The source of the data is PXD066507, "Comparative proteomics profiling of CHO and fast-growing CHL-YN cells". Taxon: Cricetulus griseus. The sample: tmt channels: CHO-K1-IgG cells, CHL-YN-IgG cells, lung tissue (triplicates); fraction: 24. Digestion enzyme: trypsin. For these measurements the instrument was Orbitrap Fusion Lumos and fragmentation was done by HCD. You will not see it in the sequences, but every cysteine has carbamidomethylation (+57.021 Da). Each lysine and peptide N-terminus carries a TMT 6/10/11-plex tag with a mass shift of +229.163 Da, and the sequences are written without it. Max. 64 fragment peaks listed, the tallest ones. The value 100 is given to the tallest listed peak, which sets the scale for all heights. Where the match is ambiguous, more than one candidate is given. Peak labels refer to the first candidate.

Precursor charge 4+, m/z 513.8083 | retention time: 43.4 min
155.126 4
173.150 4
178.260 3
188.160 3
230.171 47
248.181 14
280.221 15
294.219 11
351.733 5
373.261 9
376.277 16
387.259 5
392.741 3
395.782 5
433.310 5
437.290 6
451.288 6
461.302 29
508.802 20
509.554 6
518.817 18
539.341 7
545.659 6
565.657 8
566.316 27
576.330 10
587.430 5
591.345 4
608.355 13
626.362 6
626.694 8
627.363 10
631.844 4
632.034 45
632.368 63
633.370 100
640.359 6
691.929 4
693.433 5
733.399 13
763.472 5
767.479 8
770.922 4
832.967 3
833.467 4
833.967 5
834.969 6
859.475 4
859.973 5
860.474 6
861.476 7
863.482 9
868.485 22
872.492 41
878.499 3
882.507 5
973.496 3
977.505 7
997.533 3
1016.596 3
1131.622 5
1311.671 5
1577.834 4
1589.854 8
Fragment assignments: 230.171 cleaved tag; 294.219 b1^2+; 376.277 y1; 387.259 b2^2+; 395.782 y3^2+; 451.288 b3^2+; 461.302 y4^2+; 508.802 b4^2+; 509.554 parent-NH3^4+; 518.817 y5^2+; 566.316 b5^2+; 576.330 y6^2+; 587.430 b1; 640.359 y7^2+; 733.399 y8^2+; 1016.596 b4; 1131.622 b5
Suggested sequence: KWQDDMGKK
Confidence in the match: very high, 99%
Elemental formula: C81[13C]16H158N18[15N]4O23S
Theoretical neutral mass: 2051.2009 Da
Bond coverage: 7 of 8
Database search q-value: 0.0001
Neutral mass: 2051.204 Da